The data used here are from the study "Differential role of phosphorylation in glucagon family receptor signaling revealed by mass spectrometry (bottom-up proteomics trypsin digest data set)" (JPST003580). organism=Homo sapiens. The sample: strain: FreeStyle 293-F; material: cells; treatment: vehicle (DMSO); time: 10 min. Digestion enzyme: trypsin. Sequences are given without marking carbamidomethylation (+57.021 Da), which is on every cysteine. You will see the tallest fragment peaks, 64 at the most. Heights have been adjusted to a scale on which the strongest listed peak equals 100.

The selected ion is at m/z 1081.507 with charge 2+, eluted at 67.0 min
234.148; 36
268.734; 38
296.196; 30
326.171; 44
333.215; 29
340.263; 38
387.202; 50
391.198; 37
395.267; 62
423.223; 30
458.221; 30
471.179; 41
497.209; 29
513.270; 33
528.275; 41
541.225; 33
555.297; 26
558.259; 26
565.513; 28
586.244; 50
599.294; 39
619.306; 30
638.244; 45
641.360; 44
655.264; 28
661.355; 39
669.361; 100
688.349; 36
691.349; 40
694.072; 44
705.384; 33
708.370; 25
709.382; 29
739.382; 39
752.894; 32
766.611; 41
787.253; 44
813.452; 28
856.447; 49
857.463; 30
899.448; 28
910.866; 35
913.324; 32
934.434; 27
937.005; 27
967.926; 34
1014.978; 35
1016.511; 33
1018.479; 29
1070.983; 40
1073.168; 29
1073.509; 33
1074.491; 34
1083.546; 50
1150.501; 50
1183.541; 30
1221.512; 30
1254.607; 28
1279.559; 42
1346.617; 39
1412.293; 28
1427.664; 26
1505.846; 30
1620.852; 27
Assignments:
- 234.148: y2
- 296.196: b3-H2O
- 333.215: y3
- 395.267: b4-H2O
- 555.297: b5-H2O
- 688.349: y5-NH3
- 705.384: y5
- 934.434: y7
- 1150.501: y9
- 1279.559: y10
Sequence: LISVCYFESENDWWVSK
Probability: 90%
PTMs: only the fixed ones | Elemental formula: C100H140N22O30S | Theoretical neutral mass: 2160.9826 Da | Share of listed intensity explained: 16% | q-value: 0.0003 | From protein: Actin-related protein 2/3 complex subunit 1A (ARPC1A, Q92747) | Order not shown by the fragments: L1-F7, S9-E10, N11-D12, S16-K17